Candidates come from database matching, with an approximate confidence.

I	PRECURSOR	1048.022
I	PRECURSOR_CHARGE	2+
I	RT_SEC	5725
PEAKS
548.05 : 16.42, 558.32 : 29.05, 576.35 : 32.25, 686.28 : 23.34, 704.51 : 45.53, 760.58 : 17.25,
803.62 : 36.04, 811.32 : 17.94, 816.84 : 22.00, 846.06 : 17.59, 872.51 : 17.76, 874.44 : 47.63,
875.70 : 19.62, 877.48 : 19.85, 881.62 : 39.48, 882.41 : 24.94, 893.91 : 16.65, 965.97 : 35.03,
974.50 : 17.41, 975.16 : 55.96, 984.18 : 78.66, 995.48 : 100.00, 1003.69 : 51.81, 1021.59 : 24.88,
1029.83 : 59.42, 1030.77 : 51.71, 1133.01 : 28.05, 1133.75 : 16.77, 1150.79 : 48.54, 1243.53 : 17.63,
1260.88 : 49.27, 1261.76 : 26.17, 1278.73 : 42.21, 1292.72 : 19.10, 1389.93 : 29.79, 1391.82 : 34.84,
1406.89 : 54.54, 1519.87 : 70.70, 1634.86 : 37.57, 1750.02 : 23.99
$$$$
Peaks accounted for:
y6 704.51
y7 803.62
y8 874.44
y9 1003.69
y10 1150.79
y11 1278.73
y12 1406.89
y15^2 881.62
b11 1292.72
b12 1391.82
b14 1634.86
b15 1750.02
b15^2 875.70
b17^2 975.16
y10-17 1133.75
b5-18 558.32
b5 or y5 576.35
y13^2 or b13^2 760.58
y13 or b13 1519.87
Leading candidate: MSDEILQQFEAVKDDKAK
Match confidence: 0.99
Runners-up: -
Modifications: none
Theoretical neutral mass: 2094.0303 Da
Cleavages seen: 11 of 17
Protein: 5-methyltetrahydrofolate-homocysteine methyltransferase (metH, A0A0H3KAS5)
Species: Staphylococcus aureus
Precursor neutral mass: 2094.029 Da
Residues the ladder does not order: M1-D3, E4-L6, K13-D14, K16-A17

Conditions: Origin (species): Staphylococcus aureus subsp. aureus str. Newman. Digest: trypsin. Fragmentation was carried out by CID. Fragment masses are of low resolution, good to about 0.5 m/z.